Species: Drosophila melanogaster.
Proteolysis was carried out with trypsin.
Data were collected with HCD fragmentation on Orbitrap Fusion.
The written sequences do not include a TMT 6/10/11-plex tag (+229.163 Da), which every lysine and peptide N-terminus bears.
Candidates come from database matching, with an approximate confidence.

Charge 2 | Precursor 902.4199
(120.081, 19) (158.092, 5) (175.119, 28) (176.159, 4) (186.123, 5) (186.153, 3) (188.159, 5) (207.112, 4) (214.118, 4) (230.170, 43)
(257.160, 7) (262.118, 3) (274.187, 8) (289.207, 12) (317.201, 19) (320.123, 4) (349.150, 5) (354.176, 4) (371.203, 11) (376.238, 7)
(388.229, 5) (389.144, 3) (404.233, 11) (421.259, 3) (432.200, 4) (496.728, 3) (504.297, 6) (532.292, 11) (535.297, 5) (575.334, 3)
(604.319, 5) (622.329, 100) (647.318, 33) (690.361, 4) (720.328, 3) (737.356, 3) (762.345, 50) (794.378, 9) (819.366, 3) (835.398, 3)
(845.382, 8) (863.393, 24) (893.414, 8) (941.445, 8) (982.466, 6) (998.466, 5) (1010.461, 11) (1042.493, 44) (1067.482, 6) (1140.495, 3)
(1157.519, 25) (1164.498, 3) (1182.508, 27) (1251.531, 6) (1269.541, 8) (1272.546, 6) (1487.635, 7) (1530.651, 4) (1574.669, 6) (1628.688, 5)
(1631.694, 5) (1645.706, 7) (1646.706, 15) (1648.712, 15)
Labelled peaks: 175.12 y1, 274.19 y2, 388.23 y3, 535.30 y4, 622.33 y5, 737.36 y6, 794.38 y7, 941.45 y8, 1042.49 y9, 1157.52 y10, 1272.55 y11, 1487.64 y13, 317.20 b1, 404.23 b2, 532.29 b3, 647.32 b4, 762.35 b5, 863.39 b6, 1010.46 b7, 1067.48 b8, 1182.51 b9, 1269.54 b10, 1530.65 b12, 158.09 y1-NH3, 257.16 y2-NH3, 371.20 y3-NH3, 604.32 y5-H2O, 720.33 y6-NH3, 1140.50 y10-NH3, 845.38 b6-H2O, 1164.50 b9-H2O, 1251.53 b10-H2O, 289.21 a1, 376.24 a2, 504.30 a3, 835.40 a6, 982.47 a7, 893.41 precursor-H2O 2+, 186.12 int(NV-CO), 214.12 int(NV), 262.12 int(FN), 320.12 int(FGD), 349.15 int(SFN), 120.08 Imm-F, 230.17 tag ion
Possible peptides:
1. SSQDDTFGDSFNVR: 99%
Molecular formula: C73[13C]4H115N20[15N]O29
Calculated mass: 1802.8274 Da
Share of listed intensity explained: 86%
Bond coverage: 13 of 13
Protein: Nuclear pore membrane glycoprotein 210 (Gp210, A1Z6H7)
Organism: Drosophila melanogaster
Neutral mass: 1802.825 Da
Order taken from the database: none